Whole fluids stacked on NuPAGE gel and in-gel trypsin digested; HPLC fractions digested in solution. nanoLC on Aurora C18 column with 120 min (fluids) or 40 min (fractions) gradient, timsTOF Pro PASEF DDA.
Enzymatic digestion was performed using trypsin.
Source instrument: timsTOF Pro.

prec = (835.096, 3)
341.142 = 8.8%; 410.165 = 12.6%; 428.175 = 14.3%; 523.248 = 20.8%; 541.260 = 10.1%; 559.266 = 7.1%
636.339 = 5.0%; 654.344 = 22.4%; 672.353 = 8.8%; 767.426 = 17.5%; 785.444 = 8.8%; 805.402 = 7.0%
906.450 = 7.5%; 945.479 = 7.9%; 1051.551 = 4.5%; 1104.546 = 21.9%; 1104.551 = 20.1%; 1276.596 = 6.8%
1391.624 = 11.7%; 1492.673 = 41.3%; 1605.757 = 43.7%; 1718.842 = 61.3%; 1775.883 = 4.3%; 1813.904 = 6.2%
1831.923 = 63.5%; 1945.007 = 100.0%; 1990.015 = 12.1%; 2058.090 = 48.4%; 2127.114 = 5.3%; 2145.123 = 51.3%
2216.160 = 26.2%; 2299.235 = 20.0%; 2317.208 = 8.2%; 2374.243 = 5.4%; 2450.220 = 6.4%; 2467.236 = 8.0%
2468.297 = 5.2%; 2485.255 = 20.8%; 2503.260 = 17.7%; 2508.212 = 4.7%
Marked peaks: y7 805.402; y8 +T 906.450; y10 +PT 1104.551; y12 +GD 1276.596; y13 +D 1391.624; y14 +T 1492.673; y15 +L 1605.757; y16 +L 1718.842; y17 +I 1831.923; y18 +L 1945.007; y19 +I 2058.090; y20 +S 2145.123; y21 +A 2216.160; y22 +T 2317.208; y23 +G 2374.243; b6 559.266; b7 +L 672.353; b8 +I 785.444; y17-18 1813.904; y20-18 2127.114; b4-18 341.142; b5-18 428.175; b6-18 541.260; b7-18 654.344; b8-18 767.426; parent 2503.260
Proposed peptide: EGTASILILLTDGDPTTGETNKEK
Confidence in the match: 99%
Molecular formula: C106H179N27O42
Calculated mass: 2502.2701 Da
Explained intensity: 80%
Bond coverage: 15 of 23
Residues the ladder does not order: G13-D14, P15-T16, G18-K24